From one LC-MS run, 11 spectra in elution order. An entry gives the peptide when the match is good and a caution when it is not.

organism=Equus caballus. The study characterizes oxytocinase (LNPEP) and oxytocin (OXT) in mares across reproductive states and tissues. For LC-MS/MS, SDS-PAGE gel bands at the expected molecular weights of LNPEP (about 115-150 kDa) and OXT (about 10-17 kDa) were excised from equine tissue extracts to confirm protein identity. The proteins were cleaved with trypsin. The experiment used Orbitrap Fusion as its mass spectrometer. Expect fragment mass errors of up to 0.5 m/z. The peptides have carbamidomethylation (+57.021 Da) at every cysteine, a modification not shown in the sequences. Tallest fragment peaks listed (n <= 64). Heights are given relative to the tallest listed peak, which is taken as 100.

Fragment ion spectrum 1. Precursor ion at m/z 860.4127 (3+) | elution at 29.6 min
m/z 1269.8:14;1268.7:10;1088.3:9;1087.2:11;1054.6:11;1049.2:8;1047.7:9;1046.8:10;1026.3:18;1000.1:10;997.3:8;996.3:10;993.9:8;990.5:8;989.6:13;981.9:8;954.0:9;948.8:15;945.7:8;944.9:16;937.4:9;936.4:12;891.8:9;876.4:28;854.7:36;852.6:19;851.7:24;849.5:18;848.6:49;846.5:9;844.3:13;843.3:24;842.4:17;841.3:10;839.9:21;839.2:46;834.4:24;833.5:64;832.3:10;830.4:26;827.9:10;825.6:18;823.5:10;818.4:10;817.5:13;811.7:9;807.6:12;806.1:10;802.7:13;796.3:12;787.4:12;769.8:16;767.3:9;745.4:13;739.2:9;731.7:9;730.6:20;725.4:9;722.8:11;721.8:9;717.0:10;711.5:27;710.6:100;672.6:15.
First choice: not identified

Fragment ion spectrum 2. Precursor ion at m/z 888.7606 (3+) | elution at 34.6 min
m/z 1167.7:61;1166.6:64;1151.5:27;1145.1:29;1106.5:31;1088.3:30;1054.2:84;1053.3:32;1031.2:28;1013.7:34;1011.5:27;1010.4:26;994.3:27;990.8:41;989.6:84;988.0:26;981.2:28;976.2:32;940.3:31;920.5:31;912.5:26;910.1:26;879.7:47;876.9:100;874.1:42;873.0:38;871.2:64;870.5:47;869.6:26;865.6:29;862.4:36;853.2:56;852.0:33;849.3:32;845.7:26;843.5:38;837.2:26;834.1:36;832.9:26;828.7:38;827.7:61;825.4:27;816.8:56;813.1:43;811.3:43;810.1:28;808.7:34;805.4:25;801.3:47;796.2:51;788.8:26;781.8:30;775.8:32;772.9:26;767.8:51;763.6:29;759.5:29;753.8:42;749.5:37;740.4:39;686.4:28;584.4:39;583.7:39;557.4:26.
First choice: M[Oxidation]EGEIHAPDVDISSPGINVEGPDIR as its M+1 isotope
P(correct): 40%
Matched peaks:
mz,ion
557.4,y5
686.4,y6
749.5,b14(2+)
940.3,b18(2+) or y18(2+)
976.2,y19(2+)
989.6,b19(2+)
1054.2,b20(2+)
1166.6,y11

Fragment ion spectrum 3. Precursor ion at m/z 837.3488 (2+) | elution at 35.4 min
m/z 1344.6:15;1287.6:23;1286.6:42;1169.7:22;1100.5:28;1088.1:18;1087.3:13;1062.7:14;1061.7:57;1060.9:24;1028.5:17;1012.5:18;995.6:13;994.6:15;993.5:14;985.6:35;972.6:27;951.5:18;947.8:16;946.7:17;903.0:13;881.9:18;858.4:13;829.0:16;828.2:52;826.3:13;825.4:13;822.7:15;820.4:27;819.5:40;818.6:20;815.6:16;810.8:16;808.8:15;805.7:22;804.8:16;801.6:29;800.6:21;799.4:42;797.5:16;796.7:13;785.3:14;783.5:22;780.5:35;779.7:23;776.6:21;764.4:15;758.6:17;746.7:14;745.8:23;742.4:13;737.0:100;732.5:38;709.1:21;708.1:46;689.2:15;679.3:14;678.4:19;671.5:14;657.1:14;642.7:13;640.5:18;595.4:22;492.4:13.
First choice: NSWGEDWGM[Oxidation]N[Deamidated]GYIK
P(correct): 90%
Theoretical neutral mass: 1672.6828 Da
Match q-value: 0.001
Taxon: Equus caballus
Matched peaks:
mz,ion
595.4,y5
689.2,b6
737.0,y12(2+)
742.4,y6
780.5,y13(2+)
799.4,y7
800.6,y7+i
828.2,prec-H2O(2+)
858.4,b7-NH3
985.6,y8
1100.5,y9
1286.6,y11
1287.6,y11+i

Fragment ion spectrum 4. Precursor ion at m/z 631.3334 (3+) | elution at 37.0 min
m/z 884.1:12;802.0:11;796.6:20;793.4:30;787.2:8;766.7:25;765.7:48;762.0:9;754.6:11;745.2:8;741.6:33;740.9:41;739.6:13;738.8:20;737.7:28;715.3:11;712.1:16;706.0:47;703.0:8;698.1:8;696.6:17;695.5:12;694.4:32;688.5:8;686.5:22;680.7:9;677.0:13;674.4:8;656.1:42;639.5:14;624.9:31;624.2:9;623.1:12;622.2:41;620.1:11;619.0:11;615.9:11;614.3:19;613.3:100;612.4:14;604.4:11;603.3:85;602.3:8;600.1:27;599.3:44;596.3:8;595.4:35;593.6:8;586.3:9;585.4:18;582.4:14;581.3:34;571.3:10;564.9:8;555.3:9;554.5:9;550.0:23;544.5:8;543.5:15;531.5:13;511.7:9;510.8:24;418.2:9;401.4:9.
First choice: FGLVPHNYGLVLYENR as its M+1 isotope
P(correct): 40%
Matched peaks:
mz,ion
418.2,y3
550.0,b10(2+)
581.3,y4
582.4,y4+i
599.3,b11(2+)
656.1,b12(2+)
694.4,y5
695.5,y5+i
737.7,b13(2+) or y12(2+)
793.4,y6
802.0,b14(2+)

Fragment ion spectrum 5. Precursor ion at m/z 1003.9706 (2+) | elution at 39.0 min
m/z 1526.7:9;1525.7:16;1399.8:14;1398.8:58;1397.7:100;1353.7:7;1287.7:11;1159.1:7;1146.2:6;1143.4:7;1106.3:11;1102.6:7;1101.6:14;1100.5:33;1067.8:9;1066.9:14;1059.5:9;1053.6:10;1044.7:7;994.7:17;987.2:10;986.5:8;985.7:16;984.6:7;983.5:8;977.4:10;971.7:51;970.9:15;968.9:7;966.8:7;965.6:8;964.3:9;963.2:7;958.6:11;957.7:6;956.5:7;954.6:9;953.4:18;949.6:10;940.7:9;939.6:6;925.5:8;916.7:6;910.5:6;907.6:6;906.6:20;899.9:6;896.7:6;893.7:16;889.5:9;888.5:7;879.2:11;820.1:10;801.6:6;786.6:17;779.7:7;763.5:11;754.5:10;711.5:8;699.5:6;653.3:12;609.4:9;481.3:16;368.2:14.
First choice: GYFIQPTVFSNVSDEM[Oxidation]R as its M+1 isotope
P(correct): 90%
Theoretical neutral mass: 2004.9251 Da
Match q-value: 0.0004
Taxon: Equus caballus
Matched peaks:
mz,ion
368.2,b3
481.3,b4
609.4,b5
653.3,y5
699.5,y12(2+)
754.5,y13-H2O(2+)
763.5,y13(2+)
820.1,y14(2+)
888.5,b8-H2O
889.5,b8-NH3
893.7,y15(2+)
906.6,b8
907.6,b8+i
953.4,y8
994.7,prec-H2O(2+)
1053.6,b9
1100.5,y9
1101.6,y9+i
1353.7,b12
1397.7,y12
1398.8,y12+i
1525.7,y13
1526.7,y13+i

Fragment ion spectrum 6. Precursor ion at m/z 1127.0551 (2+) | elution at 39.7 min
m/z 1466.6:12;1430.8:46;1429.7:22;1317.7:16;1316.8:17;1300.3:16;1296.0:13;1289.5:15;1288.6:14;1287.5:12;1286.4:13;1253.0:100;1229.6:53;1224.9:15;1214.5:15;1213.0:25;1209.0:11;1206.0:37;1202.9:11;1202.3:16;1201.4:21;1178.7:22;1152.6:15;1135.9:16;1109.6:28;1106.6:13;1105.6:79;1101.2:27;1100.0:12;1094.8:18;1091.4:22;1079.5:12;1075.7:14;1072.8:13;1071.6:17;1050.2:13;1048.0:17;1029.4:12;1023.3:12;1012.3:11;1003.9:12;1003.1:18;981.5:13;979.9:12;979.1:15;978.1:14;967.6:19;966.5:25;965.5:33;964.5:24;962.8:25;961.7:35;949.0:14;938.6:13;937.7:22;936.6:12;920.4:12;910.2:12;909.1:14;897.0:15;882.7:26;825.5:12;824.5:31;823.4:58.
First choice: AVEILAQEM[Oxidation]VTDLPSSFEEK as its M+1 isotope
P(correct): 35%
Matched peaks:
mz,ion
823.4,y7
824.5,y7+i
936.6,y8
1152.6,y10
1429.7,b13

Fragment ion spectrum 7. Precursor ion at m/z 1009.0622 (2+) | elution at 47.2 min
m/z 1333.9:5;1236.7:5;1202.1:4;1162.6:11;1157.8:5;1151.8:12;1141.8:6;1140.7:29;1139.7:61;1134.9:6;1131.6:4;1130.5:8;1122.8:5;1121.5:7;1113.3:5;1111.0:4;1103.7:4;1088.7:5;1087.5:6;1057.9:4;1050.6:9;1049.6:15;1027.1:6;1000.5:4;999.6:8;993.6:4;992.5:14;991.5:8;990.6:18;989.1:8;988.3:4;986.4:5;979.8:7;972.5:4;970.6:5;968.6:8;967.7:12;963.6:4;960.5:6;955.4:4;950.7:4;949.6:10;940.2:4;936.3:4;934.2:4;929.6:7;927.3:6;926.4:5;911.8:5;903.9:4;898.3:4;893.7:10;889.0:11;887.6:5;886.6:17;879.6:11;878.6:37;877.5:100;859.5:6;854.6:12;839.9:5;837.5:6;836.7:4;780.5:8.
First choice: TEVGLLQLLGDPPPPQVSR as its M+1 isotope
P(correct): 90%
Theoretical neutral mass: 2015.1051 Da
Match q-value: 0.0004
Taxon: Equus caballus
Matched peaks:
mz,ion
780.5,y7
837.5,b8-NH3
854.6,b8
859.5,y8-H2O
877.5,y8
878.6,y8+i
893.7,y17(2+)
949.6,b9-H2O
967.7,b9
968.6,b9+i
992.5,y9
993.6,y9+i
999.6,prec-H2O(2+)
1049.6,y10
1050.6,y10+i
1139.7,b11
1140.7,b11+i
1162.6,y11
1236.7,b12

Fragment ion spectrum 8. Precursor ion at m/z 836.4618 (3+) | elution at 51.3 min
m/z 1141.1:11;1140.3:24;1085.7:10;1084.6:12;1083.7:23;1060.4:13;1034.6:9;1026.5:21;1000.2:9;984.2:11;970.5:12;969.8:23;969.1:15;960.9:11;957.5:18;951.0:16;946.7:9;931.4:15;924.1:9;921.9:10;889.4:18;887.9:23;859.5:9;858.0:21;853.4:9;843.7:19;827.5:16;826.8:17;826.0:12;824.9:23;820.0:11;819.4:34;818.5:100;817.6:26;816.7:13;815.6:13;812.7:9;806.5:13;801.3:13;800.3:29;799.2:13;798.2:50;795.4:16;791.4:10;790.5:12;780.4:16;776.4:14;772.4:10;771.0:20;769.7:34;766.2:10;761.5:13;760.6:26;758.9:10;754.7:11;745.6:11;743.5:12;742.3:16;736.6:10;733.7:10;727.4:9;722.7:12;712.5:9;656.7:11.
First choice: NLLDNYHVPELIKDVNILVER as its M+1 isotope
P(correct): 98%
Theoretical neutral mass: 2505.3591 Da
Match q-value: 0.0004
Taxon: Equus caballus
Matched peaks:
mz,ion
769.7,y13(2+)
798.2,y20(3+)
957.5,y8
969.1,y16(2+)
1083.7,y18(2+)
1140.3,y19(2+)

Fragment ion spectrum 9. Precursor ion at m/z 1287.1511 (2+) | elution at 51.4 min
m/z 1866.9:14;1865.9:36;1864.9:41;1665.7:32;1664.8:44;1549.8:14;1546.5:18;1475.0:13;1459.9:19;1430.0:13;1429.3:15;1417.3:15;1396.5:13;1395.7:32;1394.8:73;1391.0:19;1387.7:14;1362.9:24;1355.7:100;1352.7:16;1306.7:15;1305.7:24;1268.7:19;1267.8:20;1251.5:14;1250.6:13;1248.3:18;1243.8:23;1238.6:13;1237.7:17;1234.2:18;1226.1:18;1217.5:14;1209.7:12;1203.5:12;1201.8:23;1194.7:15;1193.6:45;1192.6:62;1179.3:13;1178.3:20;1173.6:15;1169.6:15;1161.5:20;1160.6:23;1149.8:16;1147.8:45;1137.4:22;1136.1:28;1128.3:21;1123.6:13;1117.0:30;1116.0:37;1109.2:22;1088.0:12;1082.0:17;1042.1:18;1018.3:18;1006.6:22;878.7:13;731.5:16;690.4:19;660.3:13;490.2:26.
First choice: LGGAGPAALSIDEDIGEQFAAVSIDR as its M+1 isotope
P(correct): 99%
Theoretical neutral mass: 2571.2817 Da
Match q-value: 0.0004
Taxon: Equus caballus
Matched peaks:
mz,ion
490.2,y4
660.3,y6
690.4,b9-H2O
731.5,y7
878.7,y8
1006.6,y9
1109.2,y21(2+)
1192.6,y11
1193.6,y11+i
1201.8,y24(2+)
1267.8,b14
1268.7,b14+i
1305.7,y12
1306.7,y12+i
1352.7,a15
1549.8,y14
1664.8,y15
1665.7,y15+i
1864.9,y17
1865.9,y17+i

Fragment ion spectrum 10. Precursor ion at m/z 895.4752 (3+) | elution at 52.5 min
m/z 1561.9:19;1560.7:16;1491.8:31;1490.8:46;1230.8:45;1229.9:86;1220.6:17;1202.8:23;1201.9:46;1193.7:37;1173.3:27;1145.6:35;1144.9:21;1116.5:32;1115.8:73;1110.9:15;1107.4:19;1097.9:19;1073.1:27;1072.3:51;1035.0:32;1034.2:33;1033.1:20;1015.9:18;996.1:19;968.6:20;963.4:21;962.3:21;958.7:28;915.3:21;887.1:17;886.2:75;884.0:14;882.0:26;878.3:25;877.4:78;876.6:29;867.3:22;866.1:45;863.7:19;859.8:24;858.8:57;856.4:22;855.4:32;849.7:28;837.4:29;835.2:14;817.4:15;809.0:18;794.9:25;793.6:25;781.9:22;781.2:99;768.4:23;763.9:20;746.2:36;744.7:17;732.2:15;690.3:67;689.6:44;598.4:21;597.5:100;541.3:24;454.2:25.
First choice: VGDALTLAVGHLDDLPGALSNLSDLHA
P(correct): 55%
Matched peaks:
mz,ion
689.6,b14(2+)
746.2,b15(2+)
849.7,b18-H2O(2+)
858.8,b18(2+)
866.1,b26(3+)
915.3,b19(2+)
958.7,b20(2+)
1015.9,b21(2+)
1072.3,b22(2+)
1115.8,b23(2+)
1173.3,b24(2+)
1229.9,b25(2+)
1490.8,b15
1491.8,b15+i

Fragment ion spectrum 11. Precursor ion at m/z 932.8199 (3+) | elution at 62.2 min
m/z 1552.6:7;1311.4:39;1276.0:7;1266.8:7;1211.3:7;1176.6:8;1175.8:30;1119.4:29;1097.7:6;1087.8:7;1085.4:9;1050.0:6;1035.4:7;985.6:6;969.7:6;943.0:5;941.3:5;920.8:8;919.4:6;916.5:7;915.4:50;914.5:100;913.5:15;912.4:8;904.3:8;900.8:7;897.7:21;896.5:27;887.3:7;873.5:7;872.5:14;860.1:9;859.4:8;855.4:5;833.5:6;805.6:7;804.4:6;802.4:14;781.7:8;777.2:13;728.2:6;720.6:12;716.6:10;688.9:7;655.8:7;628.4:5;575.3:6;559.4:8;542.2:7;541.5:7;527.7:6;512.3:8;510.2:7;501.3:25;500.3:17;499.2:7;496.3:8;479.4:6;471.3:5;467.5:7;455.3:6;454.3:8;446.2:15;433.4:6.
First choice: LEDQLQGGQIEEVILQAENELSLAR as its M+1 isotope
P(correct): 90%
Theoretical neutral mass: 2794.4349 Da
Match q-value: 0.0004
Taxon: Equus caballus
Matched peaks:
mz,ion
446.2,y4
559.4,y5
720.6,b13(2+)
777.2,b14(2+)
802.4,y7
833.5,b15(2+)
913.5,y8-H2O
914.5,y16(2+)
985.6,y9-NH3
1119.4,b20(2+)
1175.8,b21(2+)
1266.8,b23-H2O(2+)
1311.4,b24(2+)
1552.6,b14